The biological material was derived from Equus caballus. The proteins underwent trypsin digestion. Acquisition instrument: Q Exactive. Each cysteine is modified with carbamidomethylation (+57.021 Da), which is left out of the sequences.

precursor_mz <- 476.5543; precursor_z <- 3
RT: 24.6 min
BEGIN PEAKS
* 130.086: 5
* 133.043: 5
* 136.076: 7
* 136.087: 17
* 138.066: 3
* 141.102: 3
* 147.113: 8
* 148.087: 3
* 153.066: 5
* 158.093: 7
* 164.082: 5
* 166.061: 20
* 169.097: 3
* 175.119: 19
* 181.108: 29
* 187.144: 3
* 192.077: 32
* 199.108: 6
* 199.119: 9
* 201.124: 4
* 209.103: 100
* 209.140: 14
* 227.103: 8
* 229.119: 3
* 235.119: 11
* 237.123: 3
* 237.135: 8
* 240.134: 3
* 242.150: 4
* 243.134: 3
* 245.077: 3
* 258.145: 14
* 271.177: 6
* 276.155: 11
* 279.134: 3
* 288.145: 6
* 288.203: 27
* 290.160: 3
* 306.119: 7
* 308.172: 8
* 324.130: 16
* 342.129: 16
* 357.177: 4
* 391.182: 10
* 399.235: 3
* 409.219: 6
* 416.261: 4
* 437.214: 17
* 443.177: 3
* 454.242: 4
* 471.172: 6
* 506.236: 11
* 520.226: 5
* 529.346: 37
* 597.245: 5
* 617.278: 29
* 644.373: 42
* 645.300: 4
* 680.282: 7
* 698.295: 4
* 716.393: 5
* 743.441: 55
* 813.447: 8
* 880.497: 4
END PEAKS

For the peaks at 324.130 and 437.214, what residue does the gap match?
A residue mass of 113.084, that of leucine or isoleucine (L/I), matches the observed gap of 113.084.

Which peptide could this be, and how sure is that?
HADICTLPEDEK (prob. 0.99)

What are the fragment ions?
y1 = 147.113, y2 = 276.155, y3 = 391.182, y4 = 520.226, y5 = 617.278, b2 = 209.103, b3 = 324.130, b4 = 437.214, b5 = 597.245, b6 = 698.295, y1-NH3 = 130.086, y2-H2O = 258.145, b3-H2O = 306.119, b6-H2O = 680.282, a2 = 181.108, a4 = 409.219, internal PED = 342.129, internal PEDE = 471.172, immonium C(cam) = 133.043

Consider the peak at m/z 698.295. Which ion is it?
The ion observed at m/z 698.295 is b6. It represents the first 6 residues (HADICT), charge 1+.

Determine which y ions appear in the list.
y1, y2, y3, y4 and y5.

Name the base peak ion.
You are looking at b2 at m/z 209.103, which corresponds to the first 2 residues (HA), charge 1+.

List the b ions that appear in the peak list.
b2, b3, b4, b5 and b6.